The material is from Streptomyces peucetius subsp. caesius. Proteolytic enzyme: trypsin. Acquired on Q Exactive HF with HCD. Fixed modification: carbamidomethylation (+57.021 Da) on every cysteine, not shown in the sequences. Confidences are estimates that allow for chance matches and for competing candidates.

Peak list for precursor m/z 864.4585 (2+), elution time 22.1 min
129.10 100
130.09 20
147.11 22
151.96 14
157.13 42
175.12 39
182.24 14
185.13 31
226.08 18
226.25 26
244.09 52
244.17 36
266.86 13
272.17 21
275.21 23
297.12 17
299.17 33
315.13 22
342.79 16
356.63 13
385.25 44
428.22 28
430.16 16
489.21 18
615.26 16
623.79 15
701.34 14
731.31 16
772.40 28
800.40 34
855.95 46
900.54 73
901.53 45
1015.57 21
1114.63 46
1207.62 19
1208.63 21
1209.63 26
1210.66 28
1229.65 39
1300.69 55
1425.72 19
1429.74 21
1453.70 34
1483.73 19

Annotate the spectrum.
147.11 y1
275.21 y2
900.54 y8
1015.57 y9
1114.63 y10
1229.65 y11
1300.69 y12
1429.74 y13
772.40 y14++
185.13 b2
299.17 b3
428.22 b4
1453.70 b14
129.10 y1-H2O
130.09 y1-NH3
157.13 a2
855.95 prec-NH3++
226.08 int(NE-H2O)
244.09 int(NE)
297.12 int(NEA-H2O)
315.13 int(NEA)

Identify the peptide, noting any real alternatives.
ALNEADVDNNRGALKK
ID confidence: 99%

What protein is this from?
Small ribosomal subunit protein uS9 (rpsI, A0ABY6IA84), residues 125 to 140.

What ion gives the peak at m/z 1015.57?
Peak m/z 1015.57 -> y9: the last 9 residues (DNNRGALKK), charge 1+.